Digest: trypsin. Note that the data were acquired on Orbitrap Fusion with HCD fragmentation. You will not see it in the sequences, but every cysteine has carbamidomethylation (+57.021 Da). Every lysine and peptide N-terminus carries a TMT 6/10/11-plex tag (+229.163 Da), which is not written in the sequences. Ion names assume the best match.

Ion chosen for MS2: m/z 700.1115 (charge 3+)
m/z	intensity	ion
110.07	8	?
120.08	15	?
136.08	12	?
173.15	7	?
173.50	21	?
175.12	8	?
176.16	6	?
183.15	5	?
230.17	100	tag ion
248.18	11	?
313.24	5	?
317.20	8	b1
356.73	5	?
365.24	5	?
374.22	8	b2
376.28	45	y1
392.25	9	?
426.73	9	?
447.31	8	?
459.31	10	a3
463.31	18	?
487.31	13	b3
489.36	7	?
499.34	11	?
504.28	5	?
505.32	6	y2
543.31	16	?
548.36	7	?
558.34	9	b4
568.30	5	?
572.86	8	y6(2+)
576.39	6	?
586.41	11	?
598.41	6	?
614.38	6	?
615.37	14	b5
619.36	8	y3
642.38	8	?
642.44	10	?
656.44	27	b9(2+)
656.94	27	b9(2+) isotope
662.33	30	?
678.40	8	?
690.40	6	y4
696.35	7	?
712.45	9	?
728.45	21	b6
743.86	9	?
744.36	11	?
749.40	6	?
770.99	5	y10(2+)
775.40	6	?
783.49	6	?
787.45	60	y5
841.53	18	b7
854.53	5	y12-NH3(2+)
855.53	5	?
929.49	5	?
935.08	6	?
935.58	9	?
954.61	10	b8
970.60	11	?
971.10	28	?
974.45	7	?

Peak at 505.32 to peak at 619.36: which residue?
The spacing of 114.04 matches asparagine (N), whose residue mass is 114.04.

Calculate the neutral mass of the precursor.
It comes to 2097.313 Da, via (m/z − 1.00728) × 3.

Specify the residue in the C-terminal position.
Lysine, i.e. K.

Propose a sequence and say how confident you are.
SGIAGLLLKPANEK (prob. 0.99)
Probable second peptide in the scan: AVVVNAAQLASYSQSK, charge 3, m/z 698.74; its peaks: 463.31 is y2, 499.34 is b3, 598.41 is b4, 678.40 is y4, 712.45 is b5, 783.49 is b6